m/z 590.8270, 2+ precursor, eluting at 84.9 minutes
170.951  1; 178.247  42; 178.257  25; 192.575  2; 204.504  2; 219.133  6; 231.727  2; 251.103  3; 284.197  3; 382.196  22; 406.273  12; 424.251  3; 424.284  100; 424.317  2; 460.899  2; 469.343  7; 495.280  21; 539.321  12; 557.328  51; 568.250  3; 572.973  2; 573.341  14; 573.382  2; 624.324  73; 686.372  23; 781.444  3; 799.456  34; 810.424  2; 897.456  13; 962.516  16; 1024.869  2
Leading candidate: SVLEKEIYSI, more likely than not, 80%; SVLKEEIYSI, less likely, 10%
Two adjacent residues could be the other way round.
Marked peaks under the best match: y(2)+ (219.133), y(3)+ (382.196), y(4)+ (495.280), y(5)+ (624.324), b(5)+ (557.328), b(6)+ (686.372), b(7)+ (799.456), b(8)+ (962.516), b(5)-H2O+ (539.321), b(7)-H2O+ (781.444), internal-YS (251.103)

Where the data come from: Derived from Homo sapiens. Protease treatment was omitted before the peptides were measured. Fragmented using CID.